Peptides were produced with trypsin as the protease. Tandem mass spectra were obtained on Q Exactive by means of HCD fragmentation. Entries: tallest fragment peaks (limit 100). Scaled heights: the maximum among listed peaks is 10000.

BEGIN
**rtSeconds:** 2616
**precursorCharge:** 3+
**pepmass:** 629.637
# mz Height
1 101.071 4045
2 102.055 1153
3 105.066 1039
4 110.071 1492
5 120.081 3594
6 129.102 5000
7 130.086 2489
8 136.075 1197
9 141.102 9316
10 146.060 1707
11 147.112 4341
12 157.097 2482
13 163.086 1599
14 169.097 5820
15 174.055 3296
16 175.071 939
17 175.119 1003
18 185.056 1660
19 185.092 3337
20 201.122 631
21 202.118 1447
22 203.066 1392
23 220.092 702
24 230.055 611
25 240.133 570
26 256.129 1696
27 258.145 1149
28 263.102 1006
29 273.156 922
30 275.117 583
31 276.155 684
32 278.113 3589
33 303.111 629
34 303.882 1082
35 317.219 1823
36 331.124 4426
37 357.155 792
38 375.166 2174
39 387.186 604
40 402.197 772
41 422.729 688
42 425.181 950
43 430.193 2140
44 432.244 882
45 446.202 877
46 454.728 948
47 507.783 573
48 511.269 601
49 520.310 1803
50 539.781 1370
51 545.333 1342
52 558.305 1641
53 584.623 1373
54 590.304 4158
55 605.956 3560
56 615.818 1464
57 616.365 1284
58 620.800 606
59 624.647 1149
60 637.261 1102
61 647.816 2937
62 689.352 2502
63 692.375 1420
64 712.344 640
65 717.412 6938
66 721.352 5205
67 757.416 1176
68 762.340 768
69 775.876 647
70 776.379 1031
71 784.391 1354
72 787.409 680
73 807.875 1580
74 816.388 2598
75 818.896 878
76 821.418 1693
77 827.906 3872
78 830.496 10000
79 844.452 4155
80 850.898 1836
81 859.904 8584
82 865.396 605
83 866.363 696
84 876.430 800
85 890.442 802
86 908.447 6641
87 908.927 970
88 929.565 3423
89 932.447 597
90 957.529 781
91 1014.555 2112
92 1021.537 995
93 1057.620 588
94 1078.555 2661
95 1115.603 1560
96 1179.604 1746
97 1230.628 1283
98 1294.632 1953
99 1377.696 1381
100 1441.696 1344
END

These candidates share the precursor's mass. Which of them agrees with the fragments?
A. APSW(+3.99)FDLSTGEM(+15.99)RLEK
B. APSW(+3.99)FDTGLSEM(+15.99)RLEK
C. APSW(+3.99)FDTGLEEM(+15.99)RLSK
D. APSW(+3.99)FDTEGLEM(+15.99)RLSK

Candidate B: APSW(+3.99)FDTGLSEM(+15.99)RLEK.

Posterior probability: 90%
Peak identities: immonium E at 102.06, immonium F at 120.08, y1-H2O at 129.10, y1-NH3 at 130.09, a2 at 141.10, y1 at 147.11, internal PS-CO at 157.10, b2 at 169.10, internal PS at 185.09, internal LS at 201.12, b3 at 256.13, y2-H2O at 258.15, internal FD at 263.10, y2 at 276.16, internal SW(+3.99) at 278.11, internal PSW(+3.99)-H2O at 357.16, internal PSW(+3.99) at 375.17, internal DTGL at 387.19, y7-CH4SO 2+ at 422.73, internal SW(+3.99)F at 425.18, b4 at 446.20, y7 2+ at 454.73, y9-CH4SO 2+ at 507.78, y8 2+ at 511.27, y9 2+ at 539.78, y10-CH4SO 2+ at 558.31, y10 2+ at 590.30, y15 3+ at 605.96, y11-CH4SO 2+ at 615.82, internal PSW(+3.99)FD at 637.26, y11 2+ at 647.82, y12-CH4SO 2+ at 689.35, y5 at 692.38, y12-H2O 2+ at 712.34, y12 2+ at 721.35, y6-CH4SO at 757.42, y13-CH4SO 2+ at 784.39, y13-NH3 2+ at 807.88, y13 2+ at 816.39, y6 at 821.42, y14-CH4SO 2+ at 827.91, y7-CH4SO at 844.45, y14-H2O 2+ at 850.90, y14 2+ at 859.90, b8 at 866.36, y7-H2O at 890.44, y7 at 908.45, y8-CH4SO at 957.53, y9-CH4SO at 1014.56, y8 at 1021.54, y9 at 1078.56, y10-CH4SO at 1115.60, y10 at 1179.60, y11-CH4SO at 1230.63, y11 at 1294.63, y12-CH4SO at 1377.70, y12 at 1441.70